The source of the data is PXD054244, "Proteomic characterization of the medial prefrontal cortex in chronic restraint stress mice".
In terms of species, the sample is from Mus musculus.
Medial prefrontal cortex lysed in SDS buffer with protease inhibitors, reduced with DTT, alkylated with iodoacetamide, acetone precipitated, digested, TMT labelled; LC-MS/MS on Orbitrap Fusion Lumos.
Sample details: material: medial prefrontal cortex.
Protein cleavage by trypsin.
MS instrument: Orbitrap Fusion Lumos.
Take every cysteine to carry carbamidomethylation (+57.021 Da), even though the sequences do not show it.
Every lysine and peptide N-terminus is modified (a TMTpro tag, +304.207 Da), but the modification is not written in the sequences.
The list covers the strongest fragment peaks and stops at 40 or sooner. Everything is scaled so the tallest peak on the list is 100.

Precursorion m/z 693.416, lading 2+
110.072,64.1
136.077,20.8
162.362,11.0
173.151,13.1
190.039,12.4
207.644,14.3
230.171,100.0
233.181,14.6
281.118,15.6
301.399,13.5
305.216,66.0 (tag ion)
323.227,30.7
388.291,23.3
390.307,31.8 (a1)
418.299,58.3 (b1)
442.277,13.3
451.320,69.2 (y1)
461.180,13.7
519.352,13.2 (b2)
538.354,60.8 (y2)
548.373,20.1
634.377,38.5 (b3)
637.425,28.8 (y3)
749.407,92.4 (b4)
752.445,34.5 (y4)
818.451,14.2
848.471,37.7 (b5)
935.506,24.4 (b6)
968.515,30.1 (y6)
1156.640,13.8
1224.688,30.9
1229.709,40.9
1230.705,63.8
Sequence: LTDDVSK
Confidence in the match: near certain
Molecular formula: C48[13C]14H106N10[15N]4O20
Calculated mass: 1384.8059 Da
Share of listed intensity explained: 52%
Measured neutral mass: 1384.817 Da
Order taken from the database: none